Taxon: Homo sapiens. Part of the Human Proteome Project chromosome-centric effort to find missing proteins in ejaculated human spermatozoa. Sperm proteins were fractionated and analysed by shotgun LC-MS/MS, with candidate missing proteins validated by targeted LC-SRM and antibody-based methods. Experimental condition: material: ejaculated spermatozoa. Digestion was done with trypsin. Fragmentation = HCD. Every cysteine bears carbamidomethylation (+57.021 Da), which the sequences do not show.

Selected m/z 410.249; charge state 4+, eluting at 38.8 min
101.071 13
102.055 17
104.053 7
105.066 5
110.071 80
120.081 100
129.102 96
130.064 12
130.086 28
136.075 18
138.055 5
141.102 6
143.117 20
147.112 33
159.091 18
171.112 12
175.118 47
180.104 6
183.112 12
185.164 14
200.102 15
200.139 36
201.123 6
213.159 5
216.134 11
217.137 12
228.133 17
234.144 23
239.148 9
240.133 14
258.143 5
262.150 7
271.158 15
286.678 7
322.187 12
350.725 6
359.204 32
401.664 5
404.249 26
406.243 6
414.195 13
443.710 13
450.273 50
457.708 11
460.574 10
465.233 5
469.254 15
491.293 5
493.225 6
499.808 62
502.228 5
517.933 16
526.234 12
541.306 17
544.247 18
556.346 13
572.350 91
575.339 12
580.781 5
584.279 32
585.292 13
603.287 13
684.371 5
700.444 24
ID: NLEGIIVAQKPATKR
How sure: almost certain
Mods: none
Elemental formula: C72H128N22O21
Theoretical neutral mass: 1636.9624 Da
Share of listed intensity explained: 32%
Bonds covered: 8 of 14
Protein's organism: Homo sapiens
Fragment assignments:
101.071 13 immonium Q
102.055 17 immonium E
104.053 7 ?
105.066 5 ?
110.071 80 ?
120.081 100 ?
129.102 96 ?
130.064 12 ?
130.086 28 ?
136.075 18 ?
138.055 5 ?
141.102 6 ?
143.117 20 ?
147.112 33 ?
159.091 18 ?
171.112 12 ?
175.118 47 y1
180.104 6 ?
183.112 12 ?
185.164 14 ?
200.102 15 ?
200.139 36 a2
201.123 6 ?
213.159 5 ?
216.134 11 ?
217.137 12 ?
228.133 17 b2
234.144 23 ?
239.148 9 ?
240.133 14 ?
258.143 5 ?
262.150 7 ?
271.158 15 ?
286.678 7 y5^2+
322.187 12 ?
350.725 6 y6^2+
359.204 32 ?
401.664 5 ?
404.249 26 ?
406.243 6 y7-17^2+
414.195 13 b4
443.710 13 ?
450.273 50 y8^2+
457.708 11 ?
460.574 10 ?
465.233 5 ?
469.254 15 ?
491.293 5 y9-17^2+
493.225 6 ?
499.808 62 y9^2+
502.228 5 ?
517.933 16 ?
526.234 12 ?
541.306 17 ?
544.247 18 ?
556.346 13 y10^2+
572.350 91 y5
575.339 12 ?
580.781 5 ?
584.279 32 ?
585.292 13 ?
603.287 13 ?
684.371 5 ?
700.444 24 y6